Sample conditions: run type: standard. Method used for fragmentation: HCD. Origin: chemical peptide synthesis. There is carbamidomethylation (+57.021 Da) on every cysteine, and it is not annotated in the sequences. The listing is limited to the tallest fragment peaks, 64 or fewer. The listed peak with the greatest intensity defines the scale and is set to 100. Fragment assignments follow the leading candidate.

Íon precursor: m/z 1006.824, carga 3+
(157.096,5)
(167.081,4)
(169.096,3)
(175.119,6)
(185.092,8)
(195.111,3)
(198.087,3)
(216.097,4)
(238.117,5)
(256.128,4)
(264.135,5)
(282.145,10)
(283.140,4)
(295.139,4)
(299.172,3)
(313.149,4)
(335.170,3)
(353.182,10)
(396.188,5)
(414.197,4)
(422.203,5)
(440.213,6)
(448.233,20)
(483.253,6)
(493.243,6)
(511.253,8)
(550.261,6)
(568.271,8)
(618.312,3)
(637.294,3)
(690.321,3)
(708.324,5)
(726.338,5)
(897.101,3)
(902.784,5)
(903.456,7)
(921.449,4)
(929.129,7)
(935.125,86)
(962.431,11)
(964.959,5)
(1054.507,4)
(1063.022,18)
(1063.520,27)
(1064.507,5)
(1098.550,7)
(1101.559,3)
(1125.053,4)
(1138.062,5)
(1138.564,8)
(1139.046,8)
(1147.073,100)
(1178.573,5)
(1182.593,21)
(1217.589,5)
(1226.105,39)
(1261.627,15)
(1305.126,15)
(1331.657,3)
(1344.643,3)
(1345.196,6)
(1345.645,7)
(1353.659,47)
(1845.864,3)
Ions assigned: 175.119: y1+ +R; 448.233: y3+ +IC; 962.431: y8+; 921.449: y16++; 964.959: y17++ +S; 1063.022: y19++ +PV; 1098.550: y20++ +A; 1147.073: y21++ +P; 1182.593: y22++ +A; 1226.105: y23++ +S; 1261.627: y24++ +A; 1305.126: y25++ +S; 1353.659: y26++ +P; 935.125: y27+++ +P; 216.097: b3+ +AGS; 313.149: b4+ +P; 568.271: b7+ +PSA; 726.338: b9+ +SA; 1054.507: y19-NH3++; 1138.062: y21-H2O++; 1138.564: y21-NH3++; 1217.589: y23-NH3++; 1344.643: y26-H2O++; 198.087: b3-H2O+; 295.139: b4-H2O+; 550.261: b7-H2O+; 637.294: b8-H2O+; 708.324: b9-H2O+; 157.096: SP-CO internal; 167.081: SP-H2O internal; 169.096: AP internal; 185.092: SP internal; 195.111: PP internal; 238.117: PSA-H2O internal; 256.128: PSA internal; 264.135: SPP-H2O internal; 282.145: SPP internal; 353.182: PPSA internal; 414.197: PSASA internal; 440.213: PPSAS internal; 511.253: PPSASA internal; 1063.520: y19++ iso1
Hits:
- AGSPPSASAPAPVSSFSRTSITPSSQDICR (prob. 90%)
Bonds covered: 14 of 29; Precursor neutral mass: 3017.450 Da; Order not fixed by the main ion series: A1-S3, P12-V13, S15-T22, P23-D27, I28-C29